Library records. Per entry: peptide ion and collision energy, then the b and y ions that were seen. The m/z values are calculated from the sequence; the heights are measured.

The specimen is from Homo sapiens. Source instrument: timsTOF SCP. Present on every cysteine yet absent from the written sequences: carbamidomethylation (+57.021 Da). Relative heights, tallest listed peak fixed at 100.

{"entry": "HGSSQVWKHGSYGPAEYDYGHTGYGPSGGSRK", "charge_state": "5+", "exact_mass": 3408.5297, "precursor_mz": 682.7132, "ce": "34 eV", "productMz": [282.1197,344.6905,369.1517,373.2012,447.2674,455.7301,483.2436,497.2103,504.2889,552.7703,591.3209,596.2787,596.2863,602.2969,630.8076,688.3737,706.3287,712.3393,745.3951,769.8528,782.3580,790.3737,851.3844,854.8950,908.4584,910.4530,936.4266,951.4243,965.4799,1047.5118,1066.5276], "i": [48,63,38,52,38,4,50,34,7,37,100,38,72,35,47,23,43,44,54,30,12,40,37,49,18,36,27,36,23,4,14], "ann": ["b3","y7^2","b4","y8^2","y4","b8^2","y10^2","b5","y5","b10^2","y6","b6","b11^2","y12^2","y13^2","y7","b13^2","y14^2","y8","y15^2","b7","b15^2","y16^2","b16^2","y9","b8","b17^2","y18^2","y10","b9","y11"]}

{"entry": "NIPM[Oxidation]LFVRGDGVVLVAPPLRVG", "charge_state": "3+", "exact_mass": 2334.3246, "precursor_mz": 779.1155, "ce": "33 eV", "productMz": [461.2976,541.3456,638.3984,709.4355,808.5040,921.5880,1054.6061], "i": [87,72,100,54,93,31,65], "ann": ["y9^2","y5","y6","y7","y8","y9","y20^2"]}

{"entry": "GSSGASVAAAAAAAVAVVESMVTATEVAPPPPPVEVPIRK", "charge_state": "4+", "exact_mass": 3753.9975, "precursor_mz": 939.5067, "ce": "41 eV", "productMz": [360.1514,546.2518,566.3478,614.8743,617.2889,663.4006,688.3260,698.9192,748.4534,759.3632,830.4003,863.4985,901.4374,972.4745,1172.6327,1213.6172,1222.1669,1325.7939], "i": [45,79,100,46,38,81,70,61,91,78,33,70,70,66,61,43,48,33], "ann": ["b5","b7","y10^2","y11^2","b8","y12^2","b9","y13^2","y14^2","b10","b11","y16^2","b12","b13","y22^2","b16","y23^2","y12"]}

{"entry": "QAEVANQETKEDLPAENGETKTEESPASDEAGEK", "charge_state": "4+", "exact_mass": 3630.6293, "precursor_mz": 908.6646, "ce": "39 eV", "productMz": [329.1456,428.2140,452.2064,499.2511,550.2726,613.2940,648.2835,672.3073,735.3156,854.3814,870.3952,877.4156,882.8922,903.4054,939.9136,990.4374,1088.4799,1119.4800,1349.5703], "i": [94,78,64,35,100,68,77,82,78,85,8,68,51,100,82,44,66,40,21], "ann": ["b3","b4","y9^2","b5","b10^2","b6","y6","b12^2","y7","y16^2","b8","b16^2","y17^2","y9","y18^2","y10","y21^2","y11","y13"]}

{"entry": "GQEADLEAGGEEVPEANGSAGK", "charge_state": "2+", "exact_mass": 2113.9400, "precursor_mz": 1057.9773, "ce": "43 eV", "productMz": [275.1714,315.1299,362.2034,419.2249,533.2678,604.3049,614.2780,743.3206,814.3577,830.4003,871.3792,928.4007,929.4687,1057.4432,1058.5112,1186.4858,1187.5538,1244.5753,1285.5543,1301.5968,1372.6339], "i": [40,72,100,67,87,51,51,68,52,93,47,59,78,31,64,57,50,45,61,24,47], "ann": ["y3","b3","y4","y5","y6","y7","b6","b7","b8","y9","b9","b10","y10","b11","y11","b12","y12","y13","b13","y14","y15"]}